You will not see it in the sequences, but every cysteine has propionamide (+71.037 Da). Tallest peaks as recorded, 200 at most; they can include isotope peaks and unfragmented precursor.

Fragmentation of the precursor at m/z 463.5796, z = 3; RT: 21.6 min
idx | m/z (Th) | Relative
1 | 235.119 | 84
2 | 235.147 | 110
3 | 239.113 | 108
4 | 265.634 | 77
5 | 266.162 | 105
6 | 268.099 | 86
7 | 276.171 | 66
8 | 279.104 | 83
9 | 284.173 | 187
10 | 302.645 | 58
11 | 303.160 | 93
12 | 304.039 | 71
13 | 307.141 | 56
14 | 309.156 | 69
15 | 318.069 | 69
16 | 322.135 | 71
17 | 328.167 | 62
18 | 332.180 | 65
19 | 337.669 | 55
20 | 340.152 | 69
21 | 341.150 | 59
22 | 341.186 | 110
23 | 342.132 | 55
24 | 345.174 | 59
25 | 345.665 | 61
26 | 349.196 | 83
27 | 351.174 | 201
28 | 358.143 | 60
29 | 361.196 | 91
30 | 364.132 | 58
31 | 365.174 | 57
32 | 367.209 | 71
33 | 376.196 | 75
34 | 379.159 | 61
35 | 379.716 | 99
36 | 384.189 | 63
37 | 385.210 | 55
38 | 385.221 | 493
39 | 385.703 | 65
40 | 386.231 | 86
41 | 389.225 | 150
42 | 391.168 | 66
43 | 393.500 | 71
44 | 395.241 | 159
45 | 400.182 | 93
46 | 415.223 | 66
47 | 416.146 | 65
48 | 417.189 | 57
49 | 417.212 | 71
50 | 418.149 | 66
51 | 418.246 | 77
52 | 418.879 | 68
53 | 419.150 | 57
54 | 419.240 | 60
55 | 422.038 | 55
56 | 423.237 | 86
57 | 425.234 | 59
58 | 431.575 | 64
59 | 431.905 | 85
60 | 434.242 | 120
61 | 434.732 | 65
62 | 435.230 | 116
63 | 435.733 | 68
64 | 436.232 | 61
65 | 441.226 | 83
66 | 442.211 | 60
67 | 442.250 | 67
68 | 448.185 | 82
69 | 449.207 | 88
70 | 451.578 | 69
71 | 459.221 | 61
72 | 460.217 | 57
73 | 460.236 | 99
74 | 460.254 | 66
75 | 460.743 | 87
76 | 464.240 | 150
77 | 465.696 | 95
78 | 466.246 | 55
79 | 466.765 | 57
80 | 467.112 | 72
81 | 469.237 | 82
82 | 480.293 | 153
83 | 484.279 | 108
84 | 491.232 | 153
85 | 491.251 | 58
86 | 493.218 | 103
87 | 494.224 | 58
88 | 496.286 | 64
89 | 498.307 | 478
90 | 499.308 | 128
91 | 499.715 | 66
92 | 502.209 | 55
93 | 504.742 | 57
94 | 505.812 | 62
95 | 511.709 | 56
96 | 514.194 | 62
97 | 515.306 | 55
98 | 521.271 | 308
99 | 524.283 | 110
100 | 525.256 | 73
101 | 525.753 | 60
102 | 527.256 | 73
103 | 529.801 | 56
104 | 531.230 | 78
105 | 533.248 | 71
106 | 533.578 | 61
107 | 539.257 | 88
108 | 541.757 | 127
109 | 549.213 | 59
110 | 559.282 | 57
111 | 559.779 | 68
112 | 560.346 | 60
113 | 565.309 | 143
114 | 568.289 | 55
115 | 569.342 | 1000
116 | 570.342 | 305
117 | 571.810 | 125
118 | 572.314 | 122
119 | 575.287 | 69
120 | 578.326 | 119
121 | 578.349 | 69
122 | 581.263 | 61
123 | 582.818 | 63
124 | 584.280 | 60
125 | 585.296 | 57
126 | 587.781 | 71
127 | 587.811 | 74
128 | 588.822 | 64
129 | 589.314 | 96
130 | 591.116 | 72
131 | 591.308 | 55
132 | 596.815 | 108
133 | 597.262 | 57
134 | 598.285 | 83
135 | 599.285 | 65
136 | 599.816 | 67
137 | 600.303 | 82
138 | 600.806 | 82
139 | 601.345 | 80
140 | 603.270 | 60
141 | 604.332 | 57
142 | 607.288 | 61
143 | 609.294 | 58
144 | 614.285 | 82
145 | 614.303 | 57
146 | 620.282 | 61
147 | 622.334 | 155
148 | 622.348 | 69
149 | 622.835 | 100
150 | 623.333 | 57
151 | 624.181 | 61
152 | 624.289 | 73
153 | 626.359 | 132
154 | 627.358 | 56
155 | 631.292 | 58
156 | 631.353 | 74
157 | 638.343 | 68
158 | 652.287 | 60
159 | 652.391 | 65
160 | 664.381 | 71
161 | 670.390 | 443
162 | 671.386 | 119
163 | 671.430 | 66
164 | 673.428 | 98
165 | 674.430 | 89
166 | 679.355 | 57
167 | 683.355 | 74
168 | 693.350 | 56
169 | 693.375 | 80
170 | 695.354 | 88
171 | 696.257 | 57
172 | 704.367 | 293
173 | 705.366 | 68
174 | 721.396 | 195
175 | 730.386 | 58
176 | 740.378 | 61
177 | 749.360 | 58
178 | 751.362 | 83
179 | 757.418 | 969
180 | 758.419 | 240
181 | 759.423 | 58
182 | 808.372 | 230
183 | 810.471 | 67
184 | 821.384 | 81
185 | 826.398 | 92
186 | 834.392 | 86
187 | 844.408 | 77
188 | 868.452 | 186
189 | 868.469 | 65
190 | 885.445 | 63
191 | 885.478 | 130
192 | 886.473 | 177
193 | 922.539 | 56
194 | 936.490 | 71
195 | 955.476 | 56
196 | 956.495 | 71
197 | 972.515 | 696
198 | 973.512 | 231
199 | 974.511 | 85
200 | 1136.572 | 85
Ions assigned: 284.173 -> y2, 385.221 -> y3, 498.307 -> y4, 569.342 -> y5, 670.390 -> y6, 757.418 -> y7, 885.478 -> y8, 972.515 -> y9, 568.289 -> y10++, 417.212 -> b4, 266.162 -> y2-H2O, 367.209 -> y3-H2O, 480.293 -> y4-H2O, 276.171 -> y5-H2O++, 652.391 -> y6-H2O, 868.452 -> y8-NH3, 434.242 -> y8-H2O++, 434.732 -> y8-NH3++, 955.476 -> y9-NH3, 559.282 -> y10-H2O++, 559.779 -> y10-NH3++, 614.285 -> b6-H2O, 423.237 -> int. ALTH, 575.287 -> int. PVYSQ, 499.308 -> y4 isotope, 570.342 -> y5 isotope, 758.419 -> y7 isotope, 759.423 -> y7 2nd isotope, 973.512 -> y9 isotope, 974.511 -> y9 2nd isotope
Interpretation: GPVYSQSTALTHK
Confidence in the match: 99%
Other possibilities: none
Calculated mass: 1387.7096 Da
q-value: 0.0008
Protein match: Cullin-associated NEDD8-dissociated protein 1 (CAND1, Q86VP6)
Location: 781-793
Peptide ends: one end was not made by the enzyme

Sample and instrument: The sample under study is from Homo sapiens. Protease: trypsin. Data acquired on timsTOF Pro.